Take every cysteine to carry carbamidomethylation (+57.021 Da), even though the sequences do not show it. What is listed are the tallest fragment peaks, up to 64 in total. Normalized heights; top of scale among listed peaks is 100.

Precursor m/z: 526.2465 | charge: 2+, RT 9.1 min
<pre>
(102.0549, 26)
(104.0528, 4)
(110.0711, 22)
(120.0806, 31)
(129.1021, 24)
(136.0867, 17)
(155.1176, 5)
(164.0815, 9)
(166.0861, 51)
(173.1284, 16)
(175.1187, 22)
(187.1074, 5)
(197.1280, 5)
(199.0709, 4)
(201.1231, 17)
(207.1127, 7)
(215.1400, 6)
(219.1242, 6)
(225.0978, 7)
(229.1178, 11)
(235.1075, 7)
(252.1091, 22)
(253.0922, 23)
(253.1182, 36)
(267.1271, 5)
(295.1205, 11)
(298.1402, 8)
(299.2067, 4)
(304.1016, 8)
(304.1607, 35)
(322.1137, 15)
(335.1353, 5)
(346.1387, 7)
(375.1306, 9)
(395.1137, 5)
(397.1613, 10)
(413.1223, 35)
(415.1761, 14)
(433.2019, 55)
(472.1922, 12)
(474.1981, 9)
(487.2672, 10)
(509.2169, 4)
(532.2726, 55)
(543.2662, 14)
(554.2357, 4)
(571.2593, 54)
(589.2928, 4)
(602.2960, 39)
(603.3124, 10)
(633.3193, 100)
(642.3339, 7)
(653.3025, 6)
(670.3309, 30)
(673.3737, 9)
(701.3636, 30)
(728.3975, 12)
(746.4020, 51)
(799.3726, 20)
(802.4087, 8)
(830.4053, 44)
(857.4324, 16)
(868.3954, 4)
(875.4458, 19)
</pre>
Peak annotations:
102.0549 imm E
110.0711 imm H
120.0806 imm F
166.0861 y1
235.1075 y2-H2O
252.1091 b2
253.1182 y2
335.1353 int NYG
397.1613 b3-H2O
415.1761 b3
472.1922 b4
543.2662 a5
554.2357 b5-NH3
571.2593 b5
642.3339 a6
653.3025 b6-NH3
670.3309 b6
799.3726 b7
868.3954 b8-H2O
Best candidate: HNYGVVESF
Estimated confidence: high
Modified residues: none; Formula: C48H66N12O15; Calculated mass: 1050.4771 Da; Error: +1.3 ppm; Bonds covered: 7 of 8; Measured neutral mass: 1050.478 Da

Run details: Experimental condition: material: cells. The protease here was trypsin. Source instrument: Orbitrap Fusion Lumos.